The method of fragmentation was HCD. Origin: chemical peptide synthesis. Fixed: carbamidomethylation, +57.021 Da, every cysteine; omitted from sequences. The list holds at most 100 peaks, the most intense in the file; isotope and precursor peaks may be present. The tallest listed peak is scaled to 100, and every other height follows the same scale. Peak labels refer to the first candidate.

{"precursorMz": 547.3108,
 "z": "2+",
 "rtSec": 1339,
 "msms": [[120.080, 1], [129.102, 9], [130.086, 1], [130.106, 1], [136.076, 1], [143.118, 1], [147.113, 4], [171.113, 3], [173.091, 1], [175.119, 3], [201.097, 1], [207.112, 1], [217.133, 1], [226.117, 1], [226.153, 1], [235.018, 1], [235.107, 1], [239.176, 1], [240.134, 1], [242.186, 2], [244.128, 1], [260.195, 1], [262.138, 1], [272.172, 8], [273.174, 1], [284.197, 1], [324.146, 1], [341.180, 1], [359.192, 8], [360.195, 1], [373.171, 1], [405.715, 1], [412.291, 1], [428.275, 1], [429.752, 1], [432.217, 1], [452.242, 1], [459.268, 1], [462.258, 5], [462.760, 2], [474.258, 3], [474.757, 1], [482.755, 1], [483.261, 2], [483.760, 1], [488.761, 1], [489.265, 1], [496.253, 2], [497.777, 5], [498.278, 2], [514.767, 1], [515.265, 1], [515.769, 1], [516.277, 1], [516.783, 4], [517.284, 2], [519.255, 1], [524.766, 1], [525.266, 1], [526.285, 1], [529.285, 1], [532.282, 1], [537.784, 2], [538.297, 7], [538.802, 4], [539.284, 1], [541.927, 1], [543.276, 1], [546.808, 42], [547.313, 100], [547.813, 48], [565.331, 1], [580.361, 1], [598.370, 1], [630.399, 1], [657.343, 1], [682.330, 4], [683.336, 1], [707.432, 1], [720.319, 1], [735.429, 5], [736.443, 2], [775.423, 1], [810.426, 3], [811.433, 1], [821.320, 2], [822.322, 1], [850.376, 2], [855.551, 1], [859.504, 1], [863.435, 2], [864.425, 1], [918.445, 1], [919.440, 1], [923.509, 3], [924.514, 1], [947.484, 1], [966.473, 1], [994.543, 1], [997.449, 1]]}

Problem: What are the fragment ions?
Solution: y1-H2O 129.10; y1-NH3 130.09; y1-H2O M+1 130.11; a2 143.12; y1 147.11; b2 171.11; internal-LK 242.19; y2-H2O 244.13; y2 262.14; b3 284.20; internal-WH 324.15; y3-H2O 341.18; y3 359.19; y3 M+1 360.20; y6++ 405.72; b4 412.29; internal-KWH 452.24; y7++ 462.26; y7++ M+1 462.76; b8++ 474.26; b8++ M+1 474.76; y4 496.25; y8++ 497.78; y8++ M+1 498.28; precursor++ 547.31; precursor++ M+1 547.81; b5-H2O 580.36; b5 598.37; y5 682.33; y5 M+1 683.34; a6 707.43; b6 735.43; y6 810.43; y6 M+1 811.43; y7 923.51; y7 M+1 924.51; y8 994.54

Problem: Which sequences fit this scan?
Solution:
1. VALKWHPDK	99%

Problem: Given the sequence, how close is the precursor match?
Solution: Since the calculated m/z is 547.3113, the error works out to -0.9 ppm.